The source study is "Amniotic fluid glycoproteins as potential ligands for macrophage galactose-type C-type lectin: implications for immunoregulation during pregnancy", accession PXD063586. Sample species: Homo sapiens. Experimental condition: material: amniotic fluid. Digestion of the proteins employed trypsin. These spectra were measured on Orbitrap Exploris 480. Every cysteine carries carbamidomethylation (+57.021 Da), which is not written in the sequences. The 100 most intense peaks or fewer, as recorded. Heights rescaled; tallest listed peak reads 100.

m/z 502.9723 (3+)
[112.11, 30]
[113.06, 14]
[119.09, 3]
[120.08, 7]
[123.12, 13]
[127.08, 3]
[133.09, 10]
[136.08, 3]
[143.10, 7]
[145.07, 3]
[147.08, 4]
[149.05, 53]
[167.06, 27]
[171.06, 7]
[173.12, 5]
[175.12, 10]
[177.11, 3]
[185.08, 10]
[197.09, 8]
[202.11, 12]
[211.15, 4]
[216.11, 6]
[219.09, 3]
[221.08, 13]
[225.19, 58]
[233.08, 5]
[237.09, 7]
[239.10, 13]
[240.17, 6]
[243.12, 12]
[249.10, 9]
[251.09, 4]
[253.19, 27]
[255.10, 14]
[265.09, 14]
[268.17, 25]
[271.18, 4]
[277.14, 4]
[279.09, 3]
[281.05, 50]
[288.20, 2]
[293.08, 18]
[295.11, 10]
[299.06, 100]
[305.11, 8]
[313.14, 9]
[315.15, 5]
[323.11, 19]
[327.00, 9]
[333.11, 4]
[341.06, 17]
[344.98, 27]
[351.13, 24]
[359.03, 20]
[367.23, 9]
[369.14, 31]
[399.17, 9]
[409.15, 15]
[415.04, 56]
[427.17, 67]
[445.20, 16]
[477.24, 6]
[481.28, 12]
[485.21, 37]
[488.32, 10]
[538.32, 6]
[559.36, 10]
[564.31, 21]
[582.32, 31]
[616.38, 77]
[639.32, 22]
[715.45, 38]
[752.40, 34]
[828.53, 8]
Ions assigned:
y1: 175.12
y2: 288.20
y4: 488.32
y5: 559.36
y6: 616.38
y7: 715.45
y8: 828.53
b2: 268.17
b3: 367.23
b4: 481.28
b5: 582.32
y2-NH3: 271.18
b5-H2O: 564.31
a1: 112.11
Sequence: (+26.02)-LQVNTPLVGASLLR
Confidence: 0.90
Also possible: none close
Calculated monoisotopic mass: 1505.8930 Da
Bonds covered: 11 of 13
Source protein: BPI fold-containing family A member 1 (BPIFA1, Q9NP55)
Location: 139-152
Observed mass: 1505.895 Da
Order not shown by the fragments: L1-Q2, S11-L12